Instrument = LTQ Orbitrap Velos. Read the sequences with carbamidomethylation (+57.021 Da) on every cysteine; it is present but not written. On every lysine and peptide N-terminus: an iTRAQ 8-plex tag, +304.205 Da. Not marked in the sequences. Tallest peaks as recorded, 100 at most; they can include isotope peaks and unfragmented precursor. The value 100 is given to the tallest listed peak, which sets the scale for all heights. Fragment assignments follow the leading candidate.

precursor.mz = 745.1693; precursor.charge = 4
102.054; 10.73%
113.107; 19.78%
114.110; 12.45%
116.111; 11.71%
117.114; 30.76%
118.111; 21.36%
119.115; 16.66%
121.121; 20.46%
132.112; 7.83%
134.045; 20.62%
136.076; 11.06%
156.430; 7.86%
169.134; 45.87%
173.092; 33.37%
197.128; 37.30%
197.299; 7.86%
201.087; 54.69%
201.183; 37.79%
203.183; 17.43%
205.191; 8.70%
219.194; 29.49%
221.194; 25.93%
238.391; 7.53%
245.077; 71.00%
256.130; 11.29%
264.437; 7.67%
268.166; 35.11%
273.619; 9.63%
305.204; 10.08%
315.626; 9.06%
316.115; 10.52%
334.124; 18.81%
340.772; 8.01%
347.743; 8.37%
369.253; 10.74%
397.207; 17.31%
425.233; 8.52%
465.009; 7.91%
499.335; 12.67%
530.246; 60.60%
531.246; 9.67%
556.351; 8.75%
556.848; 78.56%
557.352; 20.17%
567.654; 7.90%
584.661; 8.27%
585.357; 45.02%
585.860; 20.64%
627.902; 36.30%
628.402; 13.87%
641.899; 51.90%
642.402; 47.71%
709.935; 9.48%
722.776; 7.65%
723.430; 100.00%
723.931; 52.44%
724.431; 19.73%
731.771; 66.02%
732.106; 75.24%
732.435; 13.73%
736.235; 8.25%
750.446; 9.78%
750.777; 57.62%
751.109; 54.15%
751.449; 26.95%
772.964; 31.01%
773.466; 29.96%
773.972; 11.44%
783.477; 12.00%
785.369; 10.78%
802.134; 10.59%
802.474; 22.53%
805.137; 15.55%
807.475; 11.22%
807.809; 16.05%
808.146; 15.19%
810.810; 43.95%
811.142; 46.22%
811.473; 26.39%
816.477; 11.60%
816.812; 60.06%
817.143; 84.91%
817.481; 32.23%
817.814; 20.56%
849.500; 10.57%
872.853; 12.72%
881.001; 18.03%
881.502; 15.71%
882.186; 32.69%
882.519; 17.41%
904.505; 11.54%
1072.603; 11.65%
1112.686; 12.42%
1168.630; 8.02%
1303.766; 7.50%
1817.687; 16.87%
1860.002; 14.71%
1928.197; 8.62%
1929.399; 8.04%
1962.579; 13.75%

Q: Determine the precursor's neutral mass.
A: 2976.648 Da, calculated as (m/z − 1.00728) × 4.

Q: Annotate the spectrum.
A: 134.045 is y1, 334.124 is y3, 530.246 is y5, 785.369 is y8, 499.335 is b3++, 1112.686 is b4, 556.848 is b4++, 585.357 is b5++, 641.899 is b6++, 723.430 is b7++, 772.964 is b8++, 816.477 is b9++, 881.001 is b10++, 731.771 is b11+++, 750.777 is b12+++, 816.812 is b14+++, 882.186 is b16+++, 245.077 is y2-H2O, 316.115 is y3-H2O, 807.475 is b9-H2O++, 169.134 is internal PV-CO, 173.092 is internal AE-CO, 197.128 is internal PV, 201.087 is internal AE, 256.130 is internal GPT, 268.166 is internal PVA, 397.207 is internal PVAE, 102.054 is immonium E, 136.076 is immonium Y, 113.107 is reporter, 114.110 is reporter, 116.111 is reporter, 117.114 is reporter, 118.111 is reporter, 119.115 is reporter, 121.121 is reporter, 531.246 is y5 M+1, 557.352 is b4++ M+1, 585.860 is b5++ M+1, 642.402 is b6++ M+1, 723.931 is b7++ M+1, 724.431 is b7++ M+2, 732.106 is b11+++ M+1, 732.435 is b11+++ M+2, 751.109 is b12+++ M+1, 751.449 is b12+++ M+2, 773.466 is b8++ M+1, 773.972 is b8++ M+2, 817.143 is b14+++ M+1, 817.481 is b14+++ M+2, 817.814 is b14+++ M+3, 881.502 is b10++ M+1, 882.519 is b16+++ M+1

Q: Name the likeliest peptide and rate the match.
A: KFLDGIYVSEKGPTPVAED - almost certain